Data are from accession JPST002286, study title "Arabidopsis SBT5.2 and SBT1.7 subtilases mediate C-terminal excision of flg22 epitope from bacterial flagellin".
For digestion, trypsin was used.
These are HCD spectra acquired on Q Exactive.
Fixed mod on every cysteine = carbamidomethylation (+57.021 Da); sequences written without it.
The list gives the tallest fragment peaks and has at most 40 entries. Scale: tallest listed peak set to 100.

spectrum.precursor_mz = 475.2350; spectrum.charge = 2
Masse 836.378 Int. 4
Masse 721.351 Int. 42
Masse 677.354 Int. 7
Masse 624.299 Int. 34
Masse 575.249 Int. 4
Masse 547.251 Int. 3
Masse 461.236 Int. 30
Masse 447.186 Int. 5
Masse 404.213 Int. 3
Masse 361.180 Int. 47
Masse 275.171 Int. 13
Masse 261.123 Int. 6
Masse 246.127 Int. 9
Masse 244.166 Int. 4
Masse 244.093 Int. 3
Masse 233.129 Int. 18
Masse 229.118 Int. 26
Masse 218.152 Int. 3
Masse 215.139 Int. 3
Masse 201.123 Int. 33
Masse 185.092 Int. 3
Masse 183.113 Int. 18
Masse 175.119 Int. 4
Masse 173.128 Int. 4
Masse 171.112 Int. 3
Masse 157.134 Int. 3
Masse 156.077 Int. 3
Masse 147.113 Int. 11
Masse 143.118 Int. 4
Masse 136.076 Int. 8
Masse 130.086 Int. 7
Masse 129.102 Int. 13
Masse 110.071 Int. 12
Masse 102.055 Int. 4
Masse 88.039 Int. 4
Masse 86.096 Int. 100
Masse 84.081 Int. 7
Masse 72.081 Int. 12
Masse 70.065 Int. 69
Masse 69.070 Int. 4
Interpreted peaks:
- y1 +K, 147.113
- y2 +A, 218.152
- y3 +G, 275.171
- y4 +E, 404.213
- y5 +G, 461.236
- y6 +Y, 624.299
- y7 +P, 721.351
- y7^2+, 361.180
- y8 +D, 836.378
- b2 +ID, 229.118
- y1-18, 129.102
- y1-17, 130.086
- a2, 201.123
- internal PY-28, 233.129
- internal GEG, 244.093
- internal PY, 261.123
- internal PYGE, 447.186
- internal PYGEGA, 575.249
- Imm-P, 70.065
- Imm-K-17, 84.081
- Imm-L/I, 86.096
- Imm-D, 88.039
- Imm-E, 102.055
- Imm-Y, 136.076
Interpretation: IDPYGEGAK
Posterior probability: 0.99
Modified residues: none
Molecular formula: C42H64N10O15
Theoretical neutral mass: 948.4553 Da
Precursor neutral mass: 948.455 Da
Residues whose order the peaks leave open: none